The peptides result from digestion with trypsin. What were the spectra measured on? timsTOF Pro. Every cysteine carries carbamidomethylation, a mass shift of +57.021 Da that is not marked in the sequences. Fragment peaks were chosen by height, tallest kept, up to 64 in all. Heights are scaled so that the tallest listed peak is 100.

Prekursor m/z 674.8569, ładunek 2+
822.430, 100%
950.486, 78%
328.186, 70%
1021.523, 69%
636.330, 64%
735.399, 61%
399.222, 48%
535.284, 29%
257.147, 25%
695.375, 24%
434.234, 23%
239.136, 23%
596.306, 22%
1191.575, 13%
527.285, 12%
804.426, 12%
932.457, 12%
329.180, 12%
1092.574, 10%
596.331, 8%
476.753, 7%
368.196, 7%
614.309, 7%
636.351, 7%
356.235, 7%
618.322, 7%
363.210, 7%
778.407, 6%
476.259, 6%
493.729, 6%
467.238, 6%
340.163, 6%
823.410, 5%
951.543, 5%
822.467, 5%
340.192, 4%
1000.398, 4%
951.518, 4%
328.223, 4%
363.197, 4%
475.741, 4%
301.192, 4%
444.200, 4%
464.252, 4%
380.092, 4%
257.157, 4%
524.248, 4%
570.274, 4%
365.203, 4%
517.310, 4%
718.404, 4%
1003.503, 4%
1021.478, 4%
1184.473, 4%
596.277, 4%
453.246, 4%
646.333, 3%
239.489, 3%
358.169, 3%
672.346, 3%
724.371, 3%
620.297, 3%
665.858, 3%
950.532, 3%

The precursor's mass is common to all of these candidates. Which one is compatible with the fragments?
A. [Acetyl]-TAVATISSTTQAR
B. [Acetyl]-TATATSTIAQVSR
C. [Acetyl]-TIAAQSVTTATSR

C, which is [Acetyl]-TIAAQSVTTATSR.

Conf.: 0.99
Interpreted peaks: b2-H2O (239.136), b2 (257.147), b3 (328.186), AAQS internal (358.169), y3 (363.197), b4 (399.222), y4 (434.234), y9-NH3 2+ (467.238), y9 2+ (475.741), b5 (527.285), y5 (535.284), b6-H2O (596.306), b6 (614.309), y6-H2O (618.322), y6 (636.330), p-H2O 2+ (665.858), b7-H2O (695.375), y7 (735.399), y8-H2O (804.426), y8 (822.430), y9 (950.486), y10-H2O (1003.503), y10 (1021.523), y11 (1092.574)